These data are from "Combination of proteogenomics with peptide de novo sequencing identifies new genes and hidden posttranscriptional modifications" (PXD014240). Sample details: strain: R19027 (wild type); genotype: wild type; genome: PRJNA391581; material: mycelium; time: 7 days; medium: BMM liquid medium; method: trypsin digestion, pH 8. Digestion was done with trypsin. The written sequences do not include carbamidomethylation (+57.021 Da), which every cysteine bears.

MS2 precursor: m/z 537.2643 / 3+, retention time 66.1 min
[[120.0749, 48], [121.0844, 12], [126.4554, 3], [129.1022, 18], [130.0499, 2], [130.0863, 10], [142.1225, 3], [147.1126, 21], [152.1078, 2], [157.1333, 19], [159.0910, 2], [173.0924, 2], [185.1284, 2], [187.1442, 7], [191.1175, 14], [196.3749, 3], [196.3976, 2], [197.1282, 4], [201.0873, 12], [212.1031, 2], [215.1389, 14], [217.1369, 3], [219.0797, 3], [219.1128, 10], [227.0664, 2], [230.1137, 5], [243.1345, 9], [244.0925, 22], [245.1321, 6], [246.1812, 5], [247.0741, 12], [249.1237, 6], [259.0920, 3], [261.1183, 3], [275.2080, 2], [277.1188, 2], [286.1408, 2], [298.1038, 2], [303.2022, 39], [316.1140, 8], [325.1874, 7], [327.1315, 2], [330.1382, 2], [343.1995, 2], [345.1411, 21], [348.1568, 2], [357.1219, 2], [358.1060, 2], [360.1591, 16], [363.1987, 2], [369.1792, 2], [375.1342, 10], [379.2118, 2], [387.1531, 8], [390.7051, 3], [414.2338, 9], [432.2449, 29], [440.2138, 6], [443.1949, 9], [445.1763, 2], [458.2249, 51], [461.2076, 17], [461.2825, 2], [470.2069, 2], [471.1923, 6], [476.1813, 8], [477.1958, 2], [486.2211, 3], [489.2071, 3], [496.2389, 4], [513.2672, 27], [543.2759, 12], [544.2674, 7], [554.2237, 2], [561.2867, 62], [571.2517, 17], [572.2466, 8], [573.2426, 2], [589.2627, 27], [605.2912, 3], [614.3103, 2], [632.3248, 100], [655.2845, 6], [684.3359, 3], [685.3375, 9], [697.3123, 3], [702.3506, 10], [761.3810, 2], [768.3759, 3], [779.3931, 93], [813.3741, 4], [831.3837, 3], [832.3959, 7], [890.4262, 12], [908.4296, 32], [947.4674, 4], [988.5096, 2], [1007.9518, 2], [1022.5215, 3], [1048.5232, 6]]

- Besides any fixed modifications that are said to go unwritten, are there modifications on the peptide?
  Negative.

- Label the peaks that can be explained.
  147.1126 (y1); 246.1812 (y2); 303.2022 (y3); 432.2449 (y4); 561.2867 (y5); 632.3248 (y6); 779.3931 (y7); 908.4296 (y8); 215.1389 (b2); 343.1995 (b3); 458.2249 (b4); 589.2627 (b5); 702.3506 (b6); 831.3837 (b7); 129.1022 (y1-H2O); 130.0863 (y1-NH3); 414.2338 (y4-H2O); 543.2759 (y5-H2O); 614.3103 (y6-H2O); 761.3810 (y7-H2O); 890.4262 (y8-H2O); 197.1282 (b2-H2O); 325.1874 (b3-H2O); 440.2138 (b4-H2O); 571.2517 (b5-H2O); 684.3359 (b6-H2O); 813.3741 (b7-H2O); 187.1442 (a2); 173.0924 (internal-AE-CO); 191.1175 (internal-FA-CO); 201.0873 (internal-AE); 212.1031 (internal-TQ-H2O); 217.1369 (internal-ML-CO); 219.0797 (internal-DM-CO); 219.1128 (internal-FA); 230.1137 (internal-TQ); 243.1345 (internal-LE); 244.0925 (internal-QD); 245.1321 (internal-ML); 247.0741 (internal-DM); 249.1237 (internal-EF-CO); 259.0920 (internal-EE); 277.1188 (internal-EF); 286.1408 (internal-EGV); 298.1038 (internal-EEG-H2O); 316.1140 (internal-EEG); 327.1315 (internal-TQD-H2O); 345.1411 (internal-TQD); 348.1568 (internal-EFA); 360.1591 (internal-DML); 375.1342 (internal-QDM); 387.1531 (internal-AEEG); 476.1813 (internal-TQDM); 477.1958 (internal-EFAE)

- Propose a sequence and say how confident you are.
  1. LTQDMLEFAEEGVK, probability 99%

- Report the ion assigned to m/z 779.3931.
  m/z 779.3931 is y7: the last 7 residues (FAEEGVK), charge 1+.

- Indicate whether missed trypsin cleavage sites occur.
  No site was missed.